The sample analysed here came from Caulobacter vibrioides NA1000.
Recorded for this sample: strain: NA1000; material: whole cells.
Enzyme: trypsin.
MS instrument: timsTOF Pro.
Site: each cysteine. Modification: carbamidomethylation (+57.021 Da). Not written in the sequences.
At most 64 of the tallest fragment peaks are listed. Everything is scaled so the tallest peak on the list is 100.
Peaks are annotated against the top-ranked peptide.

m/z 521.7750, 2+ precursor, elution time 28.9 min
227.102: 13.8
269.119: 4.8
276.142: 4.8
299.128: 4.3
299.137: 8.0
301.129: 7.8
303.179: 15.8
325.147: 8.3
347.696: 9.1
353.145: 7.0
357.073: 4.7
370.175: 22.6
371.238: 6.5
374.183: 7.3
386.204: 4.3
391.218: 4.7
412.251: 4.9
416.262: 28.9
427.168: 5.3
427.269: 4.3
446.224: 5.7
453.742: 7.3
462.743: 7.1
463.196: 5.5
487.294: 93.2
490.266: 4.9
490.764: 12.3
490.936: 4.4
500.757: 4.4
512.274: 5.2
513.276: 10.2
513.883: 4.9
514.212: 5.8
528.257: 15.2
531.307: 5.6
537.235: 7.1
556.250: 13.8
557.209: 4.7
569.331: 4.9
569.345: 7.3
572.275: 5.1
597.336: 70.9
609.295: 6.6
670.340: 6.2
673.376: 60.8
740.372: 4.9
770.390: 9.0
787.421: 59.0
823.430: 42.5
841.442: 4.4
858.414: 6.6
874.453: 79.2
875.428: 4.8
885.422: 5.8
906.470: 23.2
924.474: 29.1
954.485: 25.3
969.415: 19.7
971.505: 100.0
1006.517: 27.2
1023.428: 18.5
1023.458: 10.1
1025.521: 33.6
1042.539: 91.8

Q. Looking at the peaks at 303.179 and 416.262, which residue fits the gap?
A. The difference is 113.083, which corresponds to leucine or isoleucine (L/I), residue mass 113.084.

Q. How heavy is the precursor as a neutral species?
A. 1041.535 Da, calculated as (m/z − 1.00728) × 2.

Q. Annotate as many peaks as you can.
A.
303.179: y3
416.262: y4
487.294: y5
673.376: y6
787.421: y7
874.453: y8
971.505: y9
370.175: b4
556.250: b5
740.372: b7
770.390: y7-NH3
954.485: y9-NH3
353.145: b4-NH3
528.257: a5
1042.539: p
299.137: internal PSN
301.129: internal NW

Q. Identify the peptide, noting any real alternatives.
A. APSNWAIAGR (0.99)

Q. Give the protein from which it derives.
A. UTP--glucose-1-phosphate uridylyltransferase (CCNA_03752, A0A0H3CCD6), residues 206 to 215.

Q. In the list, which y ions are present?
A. y3, y4, y5, y6, y7, y8 and y9.